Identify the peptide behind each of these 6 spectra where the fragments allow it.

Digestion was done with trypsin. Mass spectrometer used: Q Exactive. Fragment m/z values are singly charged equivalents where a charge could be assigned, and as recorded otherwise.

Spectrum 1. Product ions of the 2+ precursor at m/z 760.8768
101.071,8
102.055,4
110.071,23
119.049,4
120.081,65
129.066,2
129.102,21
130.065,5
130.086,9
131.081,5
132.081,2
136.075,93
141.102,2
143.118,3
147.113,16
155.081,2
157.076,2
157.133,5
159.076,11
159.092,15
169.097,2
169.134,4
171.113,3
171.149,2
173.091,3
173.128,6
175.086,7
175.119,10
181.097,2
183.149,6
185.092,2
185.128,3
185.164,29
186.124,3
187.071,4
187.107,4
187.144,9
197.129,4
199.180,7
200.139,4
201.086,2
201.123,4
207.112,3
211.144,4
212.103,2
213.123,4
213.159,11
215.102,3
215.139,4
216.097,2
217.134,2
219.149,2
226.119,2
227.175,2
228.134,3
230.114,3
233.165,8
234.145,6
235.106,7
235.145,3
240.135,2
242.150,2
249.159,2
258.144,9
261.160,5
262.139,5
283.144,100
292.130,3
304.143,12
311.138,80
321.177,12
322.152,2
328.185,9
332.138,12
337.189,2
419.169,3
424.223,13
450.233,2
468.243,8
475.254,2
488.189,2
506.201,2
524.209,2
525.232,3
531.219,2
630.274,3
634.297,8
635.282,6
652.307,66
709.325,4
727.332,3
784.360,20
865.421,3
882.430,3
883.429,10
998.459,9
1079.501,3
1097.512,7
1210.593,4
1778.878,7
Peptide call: YFIVDVGGW(+15.99)FSSK, likely
Peak assignments: 120.081 F immonium, 129.102 y1-H2O+, 130.086 y1-NH3+, 136.075 Y immonium, 147.113 y1+, 159.092 W immonium, 185.164 internal-IV-CO, 187.107 internal-VD-CO, 207.112 internal-FS-CO, 213.159 internal-IV, 215.102 internal-VD, 233.165 internal-FI-CO, 234.145 y2+, 235.106 internal-FS, 261.160 internal-FI, 283.144 a2+, 311.138 b2+, 321.177 y3+, 328.185 internal-IVD, 424.223 b3+, 450.233 y4-H2O+, 468.243 y4+, 475.254 internal-FIVD, 524.209 internal-W(+15.99)FSS, 652.307 y5-H2O+, 709.325 y6-H2O+, 727.332 y6+, 784.360 y7+, 865.421 y8-H2O+, 883.429 y8+, 998.459 y9+, 1079.501 y10-H2O+, 1097.512 y10+, 1210.593 y11+

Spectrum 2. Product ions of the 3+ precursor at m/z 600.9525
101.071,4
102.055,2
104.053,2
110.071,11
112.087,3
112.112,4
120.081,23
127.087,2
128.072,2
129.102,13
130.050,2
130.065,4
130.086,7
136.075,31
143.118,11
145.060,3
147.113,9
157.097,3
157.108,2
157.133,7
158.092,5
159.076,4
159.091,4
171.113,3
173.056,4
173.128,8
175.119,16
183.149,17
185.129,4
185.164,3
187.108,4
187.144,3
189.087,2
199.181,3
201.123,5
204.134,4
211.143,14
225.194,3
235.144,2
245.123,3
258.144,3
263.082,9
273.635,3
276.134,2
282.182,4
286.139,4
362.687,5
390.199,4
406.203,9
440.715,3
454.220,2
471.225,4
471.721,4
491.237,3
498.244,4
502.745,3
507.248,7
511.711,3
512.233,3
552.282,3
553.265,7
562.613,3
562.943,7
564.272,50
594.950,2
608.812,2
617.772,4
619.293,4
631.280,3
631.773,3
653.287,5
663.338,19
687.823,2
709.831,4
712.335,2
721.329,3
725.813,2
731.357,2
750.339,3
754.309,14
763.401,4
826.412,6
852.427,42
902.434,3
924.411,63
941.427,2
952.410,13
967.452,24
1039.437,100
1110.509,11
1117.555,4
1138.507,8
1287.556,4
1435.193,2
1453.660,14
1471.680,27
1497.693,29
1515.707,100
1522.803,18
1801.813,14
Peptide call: DGIPLAYVGDVVGTGSSR with a calcium ion in place of two protons (+37.947 Da) (unlocalised), very likely
Peak assignments: 112.087 R-NH3 immonium, 129.102 internal-VG-CO, 136.075 Y immonium, 143.118 internal-GI-CO, 145.060 a2+, 157.097 internal-VG, 157.108 y1-H2O+, 157.133 internal-LA-CO, 158.092 y1-NH3+, 159.076 internal-GT, 171.113 internal-GI, 173.056 b2+, 175.119 y1+, 183.149 internal-IP-CO, 185.129 internal-LA, 211.143 internal-IP, 245.123 y2-NH3+, 258.144 a3+, 273.635 y6-H2O++, 282.182 internal-PLA, 286.139 b3+, 406.203 y4+, 507.248 y5+, 562.613 y17+++, 564.272 y6+, 594.950 prec-H2O+++, 617.772 y12++, 653.287 y13++, 663.338 y7+, 709.831 y14++, 1039.437 b10+, 1110.509 a11+, 1138.507 b11+, 1287.556 y13-H2O+, 1497.693 y15-H2O+, 1515.707 y15+

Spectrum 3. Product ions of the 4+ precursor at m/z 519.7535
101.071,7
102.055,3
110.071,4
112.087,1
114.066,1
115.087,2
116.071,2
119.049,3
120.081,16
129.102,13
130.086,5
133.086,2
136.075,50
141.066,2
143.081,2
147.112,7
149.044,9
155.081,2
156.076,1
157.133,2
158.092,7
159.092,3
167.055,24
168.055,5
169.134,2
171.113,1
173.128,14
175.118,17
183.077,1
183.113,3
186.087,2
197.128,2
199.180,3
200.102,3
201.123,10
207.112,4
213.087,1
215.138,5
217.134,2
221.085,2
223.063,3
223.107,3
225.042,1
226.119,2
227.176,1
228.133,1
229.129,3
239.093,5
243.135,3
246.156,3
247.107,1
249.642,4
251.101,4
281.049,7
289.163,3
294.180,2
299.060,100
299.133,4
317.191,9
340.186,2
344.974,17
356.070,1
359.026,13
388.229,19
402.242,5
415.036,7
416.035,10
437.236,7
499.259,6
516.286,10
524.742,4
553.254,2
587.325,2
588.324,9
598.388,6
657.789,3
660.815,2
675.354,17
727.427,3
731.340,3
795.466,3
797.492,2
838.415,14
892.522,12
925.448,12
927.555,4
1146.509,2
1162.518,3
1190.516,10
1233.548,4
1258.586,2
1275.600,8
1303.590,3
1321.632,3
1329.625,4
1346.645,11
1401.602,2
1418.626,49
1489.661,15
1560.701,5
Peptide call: no confident match

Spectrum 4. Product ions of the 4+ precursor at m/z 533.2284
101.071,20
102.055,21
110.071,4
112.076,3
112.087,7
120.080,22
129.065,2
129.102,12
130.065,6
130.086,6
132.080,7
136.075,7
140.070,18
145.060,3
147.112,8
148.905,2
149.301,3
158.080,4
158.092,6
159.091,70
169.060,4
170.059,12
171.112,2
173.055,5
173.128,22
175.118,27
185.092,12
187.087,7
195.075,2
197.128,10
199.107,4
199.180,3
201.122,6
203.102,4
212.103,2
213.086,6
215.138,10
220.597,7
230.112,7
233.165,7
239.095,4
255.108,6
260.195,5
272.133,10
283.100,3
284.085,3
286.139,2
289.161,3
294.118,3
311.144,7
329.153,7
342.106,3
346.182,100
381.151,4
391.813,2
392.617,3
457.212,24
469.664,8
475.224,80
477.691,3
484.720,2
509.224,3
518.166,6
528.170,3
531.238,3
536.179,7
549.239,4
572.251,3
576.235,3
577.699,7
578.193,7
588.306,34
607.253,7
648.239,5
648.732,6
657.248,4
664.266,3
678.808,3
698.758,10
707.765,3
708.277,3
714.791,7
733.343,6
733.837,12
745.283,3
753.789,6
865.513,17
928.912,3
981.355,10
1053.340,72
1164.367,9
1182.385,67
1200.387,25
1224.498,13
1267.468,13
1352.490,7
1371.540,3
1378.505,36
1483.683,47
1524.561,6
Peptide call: ETWGDLTDDEITQLEGNR, carrying a calcium ion in place of two protons (+37.947 Da) at an undetermined site, very likely
Peak assignments: 101.071 Q immonium, 102.055 a1+, 112.087 R-NH3 immonium, 145.060 internal-GD-CO, 158.092 y1-NH3+, 159.091 W immonium, 173.055 internal-GD, 175.118 y1+, 197.128 internal-LT-H2O, 203.102 a2+, 212.103 internal-TQ-H2O, 213.086 b2-H2O+, 215.138 internal-LT, 230.112 internal-TQ, 272.133 y2-NH3+, 286.139 y5-NH3++, 289.161 y2+, 329.153 y3-NH3+, 346.182 y3+, 457.212 y4-H2O+, 475.224 y4+, 549.239 y9++, 588.306 y5+, 664.266 y11++, 714.791 y12++, 1182.385 b10-H2O+, 1200.387 b10+, 1524.561 b13-H2O+

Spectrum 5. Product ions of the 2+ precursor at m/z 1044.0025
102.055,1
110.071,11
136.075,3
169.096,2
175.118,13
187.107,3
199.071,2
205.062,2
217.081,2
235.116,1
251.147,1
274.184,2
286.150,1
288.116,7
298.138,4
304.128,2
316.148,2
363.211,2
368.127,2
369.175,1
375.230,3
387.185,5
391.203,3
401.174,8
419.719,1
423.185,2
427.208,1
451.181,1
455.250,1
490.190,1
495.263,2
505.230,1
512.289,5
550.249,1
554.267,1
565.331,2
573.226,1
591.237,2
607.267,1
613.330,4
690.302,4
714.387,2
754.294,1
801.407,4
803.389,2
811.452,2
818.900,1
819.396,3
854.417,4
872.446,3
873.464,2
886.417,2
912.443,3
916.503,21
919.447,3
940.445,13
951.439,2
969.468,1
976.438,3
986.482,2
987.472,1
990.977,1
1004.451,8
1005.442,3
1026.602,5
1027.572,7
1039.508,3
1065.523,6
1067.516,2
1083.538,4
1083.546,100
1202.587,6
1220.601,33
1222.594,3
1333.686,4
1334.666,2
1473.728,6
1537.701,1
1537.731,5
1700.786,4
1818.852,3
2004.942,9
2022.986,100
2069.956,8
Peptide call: VSEAYGM(+15.99)IHPNASTTHTVR, likely
Peak assignments: 102.055 E immonium, 110.071 H immonium, 136.075 Y immonium, 169.096 b2-H2O+, 175.118 y1+, 187.107 b2+, 199.071 internal-SE-H2O, 205.062 internal-GM(+15.99), 217.081 internal-SE, 235.116 internal-HP, 251.147 internal-IH, 274.184 y2+, 288.116 internal-SEA, 298.138 b3-H2O+, 316.148 b3+, 368.127 internal-YGM(+15.99), 369.175 b4-H2O+, 375.230 y3+, 387.185 b4+, 451.181 internal-SEAY, 495.263 y4-NH3+, 512.289 y4+, 550.249 b5+, 607.267 b6+, 613.330 y5+, 690.302 b7-CH4SO+, 714.387 y6+, 754.294 b7+, 801.407 y7+, 803.389 b8-CH4SO+, 872.446 y8+, 886.417 y16++, 940.445 b9-CH4SO+, 969.468 y9-NH3+, 986.482 y9+, 1004.451 b9+, 1065.523 y10-H2O+, 1083.546 y10+, 1202.587 y11-H2O+, 1220.601 y11+, 1333.686 y12+, 1537.731 y14+, 1700.786 y15+

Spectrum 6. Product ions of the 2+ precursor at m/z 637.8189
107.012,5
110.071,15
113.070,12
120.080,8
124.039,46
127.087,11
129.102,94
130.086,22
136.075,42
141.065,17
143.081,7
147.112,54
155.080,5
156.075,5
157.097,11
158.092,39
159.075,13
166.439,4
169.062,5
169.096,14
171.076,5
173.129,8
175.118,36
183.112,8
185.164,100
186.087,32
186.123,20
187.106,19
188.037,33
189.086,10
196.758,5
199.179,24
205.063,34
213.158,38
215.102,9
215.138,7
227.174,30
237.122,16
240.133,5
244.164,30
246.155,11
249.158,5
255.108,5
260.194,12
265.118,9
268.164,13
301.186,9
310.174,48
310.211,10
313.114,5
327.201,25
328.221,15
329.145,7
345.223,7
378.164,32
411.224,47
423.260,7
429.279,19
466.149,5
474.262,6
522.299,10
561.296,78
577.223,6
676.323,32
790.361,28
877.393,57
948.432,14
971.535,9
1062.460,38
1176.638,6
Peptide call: LVNASNN(+0.98)SEVAR, near certain
Formula: C51H87N17O21
Intensity explained: 35%
Backbone bonds with an ion: 10 of 11
Peak assignments: 158.092 y1-NH3+, 175.118 y1+, 185.164 a2+, 213.158 b2+, 246.155 y2+, 310.174 b3-NH3+, 327.201 b3+, 345.223 y3+, 474.262 y4+, 561.296 y5+, 676.323 y6+, 790.361 y7+, 877.393 y8+, 948.432 y9+